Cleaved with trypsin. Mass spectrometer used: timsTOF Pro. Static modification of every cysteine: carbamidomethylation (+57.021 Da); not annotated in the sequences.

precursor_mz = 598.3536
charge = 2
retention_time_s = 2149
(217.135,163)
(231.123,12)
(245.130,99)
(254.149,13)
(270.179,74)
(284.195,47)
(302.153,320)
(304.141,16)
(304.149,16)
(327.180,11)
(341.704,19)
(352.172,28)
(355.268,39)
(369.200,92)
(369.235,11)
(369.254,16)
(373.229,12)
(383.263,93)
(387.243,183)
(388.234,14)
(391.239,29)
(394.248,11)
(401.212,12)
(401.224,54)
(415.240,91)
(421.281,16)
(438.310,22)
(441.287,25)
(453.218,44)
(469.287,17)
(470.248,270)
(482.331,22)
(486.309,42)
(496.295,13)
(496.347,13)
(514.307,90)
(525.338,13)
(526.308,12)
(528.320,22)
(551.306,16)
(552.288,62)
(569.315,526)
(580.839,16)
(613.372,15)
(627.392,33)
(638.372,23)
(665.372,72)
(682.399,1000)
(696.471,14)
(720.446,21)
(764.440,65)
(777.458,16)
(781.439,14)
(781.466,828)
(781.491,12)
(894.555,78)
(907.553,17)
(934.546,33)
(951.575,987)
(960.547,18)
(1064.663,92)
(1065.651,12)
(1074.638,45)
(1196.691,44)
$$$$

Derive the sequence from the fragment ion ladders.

Charge 2+ and m/z 598.3536 put the neutral mass of the precursor at 1194.693 Da.

Starting from water plus a proton (19.018), the y series reads from the C-terminus:
y? 369.200: +350.182 = a gap, left open
y? 470.248: +101.048 = T
y? 569.315: +99.067 = V
y? 682.399: +113.084 = L/I
y? 781.466: +99.067 = V
y? 894.555: +113.089 = L/I
y? 951.575: +57.020 = G
y? 1064.663: +113.088 = L/I
From the last y ion up to MH+: 131.04 = M

b ions, from the N-terminus, starting at a proton (1.007):
b2 245.130: +244.123 = possibly F + P, or L/I + M
b3 302.153: +57.023 = G
b4 415.240: +113.087 = L/I
b5 514.307: +99.067 = V
b6 627.392: +113.085 = L/I

Combined: MLGLVLVT(350.182 Da). These steps give only the mass of each gap. Mass does not tell L from I, so L stands for either.

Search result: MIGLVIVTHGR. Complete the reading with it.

HGR weighs 350.181, for the gap of 350.182.
Total: 1194.691 Da calculated, 1194.693 Da from the precursor.

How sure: 99%
Peak labels: 217.135 a2+; 245.130 b2+; 302.153 b3+; 341.704 y6++; 352.172 y3-NH3+; 369.200 y3+; 383.263 IGLV internal; 387.243 a4+; 391.239 y7++; 415.240 b4+; 453.218 y4-NH3+; 470.248 y4+; 486.309 a5+; 496.295 b5-H2O+; 514.307 b5+; 551.306 y5-H2O+; 552.288 y5-NH3+; 569.315 y5+; 627.392 b6+; 665.372 y6-NH3+; 682.399 y6+; 764.440 y7-NH3+; 781.466 y7+; 894.555 y8+; 934.546 y9-NH3+; 951.575 y9+; 1064.663 y10+